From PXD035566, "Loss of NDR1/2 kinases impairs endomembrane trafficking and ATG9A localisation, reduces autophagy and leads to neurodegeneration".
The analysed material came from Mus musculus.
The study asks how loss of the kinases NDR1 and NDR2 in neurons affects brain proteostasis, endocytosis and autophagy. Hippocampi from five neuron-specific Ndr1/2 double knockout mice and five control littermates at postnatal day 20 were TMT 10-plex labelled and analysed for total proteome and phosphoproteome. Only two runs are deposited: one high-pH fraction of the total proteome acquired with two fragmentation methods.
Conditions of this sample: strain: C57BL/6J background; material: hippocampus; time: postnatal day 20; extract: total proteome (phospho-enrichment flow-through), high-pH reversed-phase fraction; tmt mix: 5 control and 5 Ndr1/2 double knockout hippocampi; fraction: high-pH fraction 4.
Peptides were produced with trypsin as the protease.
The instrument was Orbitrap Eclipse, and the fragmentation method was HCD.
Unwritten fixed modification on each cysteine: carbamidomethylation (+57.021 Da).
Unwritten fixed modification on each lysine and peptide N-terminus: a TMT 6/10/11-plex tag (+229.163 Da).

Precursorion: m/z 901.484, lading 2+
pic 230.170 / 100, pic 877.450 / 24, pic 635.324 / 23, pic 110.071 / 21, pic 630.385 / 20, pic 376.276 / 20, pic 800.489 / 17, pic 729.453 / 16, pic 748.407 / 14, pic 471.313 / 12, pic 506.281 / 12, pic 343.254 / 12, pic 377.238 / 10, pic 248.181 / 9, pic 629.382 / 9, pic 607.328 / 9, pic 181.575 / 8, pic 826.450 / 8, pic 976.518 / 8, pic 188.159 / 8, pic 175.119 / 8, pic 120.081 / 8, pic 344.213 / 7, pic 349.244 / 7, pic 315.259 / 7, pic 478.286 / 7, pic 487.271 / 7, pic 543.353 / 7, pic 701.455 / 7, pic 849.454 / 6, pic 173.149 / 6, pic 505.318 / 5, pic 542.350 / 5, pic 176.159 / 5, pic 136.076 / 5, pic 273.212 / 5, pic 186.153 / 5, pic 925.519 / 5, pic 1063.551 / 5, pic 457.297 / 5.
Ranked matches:
1. FEELEVSSFEK, probability 99%
Modifications: only the fixed ones | Theoretical neutral mass: 1800.9551 Da | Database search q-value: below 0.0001 | Protein: 3-ketodihydrosphingosine reductase (Kdsr, Q6GV12) | Protein's organism: Mus musculus | Precursor neutral mass: 1800.953 Da | Order taken from the database: S8-F9
Peak identities:
376.28 → y1
505.32 → y2
826.45 → y5
925.52 → y6
377.24 → b1
506.28 → b2
635.32 → b3
748.41 → b4
877.45 → b5
976.52 → b6
1063.55 → b7
349.24 → a1
478.29 → a2
607.33 → a3
849.45 → a5
120.08 → imm(F)
230.17 → whole tag